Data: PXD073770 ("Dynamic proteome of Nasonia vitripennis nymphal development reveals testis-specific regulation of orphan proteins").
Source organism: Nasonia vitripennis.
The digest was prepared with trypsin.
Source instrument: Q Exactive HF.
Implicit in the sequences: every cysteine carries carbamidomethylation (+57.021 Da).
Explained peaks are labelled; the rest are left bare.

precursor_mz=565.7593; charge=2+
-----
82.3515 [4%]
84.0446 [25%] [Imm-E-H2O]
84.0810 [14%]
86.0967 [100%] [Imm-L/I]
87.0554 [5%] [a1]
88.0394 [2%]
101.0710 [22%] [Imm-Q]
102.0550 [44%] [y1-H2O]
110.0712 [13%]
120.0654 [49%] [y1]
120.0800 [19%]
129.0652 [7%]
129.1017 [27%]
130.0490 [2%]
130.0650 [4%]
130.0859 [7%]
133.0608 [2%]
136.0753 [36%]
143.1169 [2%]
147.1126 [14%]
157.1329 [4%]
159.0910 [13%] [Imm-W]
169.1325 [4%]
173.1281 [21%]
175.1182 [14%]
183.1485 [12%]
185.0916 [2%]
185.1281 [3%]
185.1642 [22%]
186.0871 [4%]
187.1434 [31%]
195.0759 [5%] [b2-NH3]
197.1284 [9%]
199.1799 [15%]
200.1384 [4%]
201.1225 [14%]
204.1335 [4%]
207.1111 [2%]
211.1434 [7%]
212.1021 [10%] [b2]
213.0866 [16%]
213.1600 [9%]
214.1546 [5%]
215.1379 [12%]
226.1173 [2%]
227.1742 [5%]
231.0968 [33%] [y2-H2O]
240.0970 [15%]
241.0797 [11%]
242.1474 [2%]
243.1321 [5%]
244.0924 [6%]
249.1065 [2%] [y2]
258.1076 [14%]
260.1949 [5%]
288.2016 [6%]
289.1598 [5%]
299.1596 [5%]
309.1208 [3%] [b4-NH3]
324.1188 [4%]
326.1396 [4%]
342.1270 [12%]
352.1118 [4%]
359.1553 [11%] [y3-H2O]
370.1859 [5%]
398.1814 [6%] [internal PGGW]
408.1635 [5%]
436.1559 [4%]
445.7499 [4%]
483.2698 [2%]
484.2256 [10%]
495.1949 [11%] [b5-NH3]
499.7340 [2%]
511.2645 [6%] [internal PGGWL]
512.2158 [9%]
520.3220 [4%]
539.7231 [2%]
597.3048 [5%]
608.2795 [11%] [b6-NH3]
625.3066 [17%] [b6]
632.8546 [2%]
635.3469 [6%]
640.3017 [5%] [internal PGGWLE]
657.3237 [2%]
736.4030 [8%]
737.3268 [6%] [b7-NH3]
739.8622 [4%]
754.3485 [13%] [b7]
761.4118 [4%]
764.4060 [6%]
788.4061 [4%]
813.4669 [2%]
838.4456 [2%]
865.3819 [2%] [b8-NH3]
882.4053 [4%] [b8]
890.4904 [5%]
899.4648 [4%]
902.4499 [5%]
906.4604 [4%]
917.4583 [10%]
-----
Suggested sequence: NPGGWLEQET
ID confidence: 99%
Other possibilities: none in contention
Mods: none | Chemical formula: C49H71N13O18 | Calculated mass: 1129.5040 Da | Share of listed intensity explained: 41% | Backbone bonds with an ion: 5 of 9 | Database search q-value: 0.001 | Precursor neutral mass: 1129.504 Da | Termini: one end was not made by the enzyme